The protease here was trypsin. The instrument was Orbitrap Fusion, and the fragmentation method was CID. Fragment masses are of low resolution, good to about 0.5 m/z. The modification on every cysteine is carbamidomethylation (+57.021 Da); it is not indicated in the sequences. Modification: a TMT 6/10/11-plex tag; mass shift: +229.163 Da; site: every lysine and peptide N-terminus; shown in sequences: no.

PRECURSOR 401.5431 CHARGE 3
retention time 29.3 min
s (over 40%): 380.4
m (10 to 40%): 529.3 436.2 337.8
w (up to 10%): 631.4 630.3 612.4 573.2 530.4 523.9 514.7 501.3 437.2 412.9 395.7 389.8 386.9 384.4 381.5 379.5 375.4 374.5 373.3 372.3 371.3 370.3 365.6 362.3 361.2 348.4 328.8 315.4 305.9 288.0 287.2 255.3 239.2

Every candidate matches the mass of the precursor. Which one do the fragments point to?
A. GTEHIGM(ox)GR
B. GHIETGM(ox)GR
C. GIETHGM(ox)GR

Option: C; peptide: GIETHGM(ox)GR. b and y ions matched in the spectrum: 6 for A, 7 for B and 10 for C.

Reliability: high, 99%
Identified fragments:
* 436.2 = y4
* 337.8 = y6^2
* 529.3 = b3
* 630.3 = b4
* 384.4 = b5^2
* 372.3 = a2
* 395.7 = precursor-18^3
* 437.2 = y4 isotope
* 530.4 = b3 isotope
* 631.4 = b4 isotope